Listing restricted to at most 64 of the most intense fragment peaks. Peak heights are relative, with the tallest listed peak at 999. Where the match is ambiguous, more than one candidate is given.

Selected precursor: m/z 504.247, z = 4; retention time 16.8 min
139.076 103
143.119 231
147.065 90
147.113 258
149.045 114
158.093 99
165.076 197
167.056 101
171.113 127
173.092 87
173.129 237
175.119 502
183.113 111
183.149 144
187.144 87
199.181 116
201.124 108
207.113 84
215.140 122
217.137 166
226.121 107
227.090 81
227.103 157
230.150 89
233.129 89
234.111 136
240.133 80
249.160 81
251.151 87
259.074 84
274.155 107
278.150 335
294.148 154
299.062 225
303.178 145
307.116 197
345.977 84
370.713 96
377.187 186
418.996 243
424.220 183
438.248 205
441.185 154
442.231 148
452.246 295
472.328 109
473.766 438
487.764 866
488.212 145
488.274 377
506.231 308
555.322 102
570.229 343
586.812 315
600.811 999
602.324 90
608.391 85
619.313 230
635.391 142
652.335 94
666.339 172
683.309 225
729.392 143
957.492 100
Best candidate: RLREQGYAPEMIEM[+15.9949]M[+15.9949]K (prob. 99%)
Formula: C84H140N24O27S3
Monoisotopic mass: 2012.9482 Da
Bond coverage: 9 of 15
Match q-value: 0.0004
Fragment assignments:
* 147.113 = y1
* 294.148 = y2
* 441.185 = y3
* 570.229 = y4
* 683.309 = y5
* 370.713 = b6 2+
* 452.246 = b7 2+
* 487.764 = b8 2+
* 600.811 = b10 2+
* 230.150 = y2-CH4SO
* 377.187 = y3-CH4SO
* 506.231 = y4-CH4SO
* 619.313 = y5-CH4SO
* 957.492 = b8-NH3

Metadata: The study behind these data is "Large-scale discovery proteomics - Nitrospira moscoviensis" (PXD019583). This sample is of Nitrospira moscoviensis origin. Conditions of this sample: strain: M-1; genome: NZ_CP011801.1; material: cells; medium: NOB mineral salts medium with nitrite; setting: membrane bioreactor, steady state; extract: membrane protein fraction (DDM solubilised). Protease: trypsin. Acquired on Q Exactive.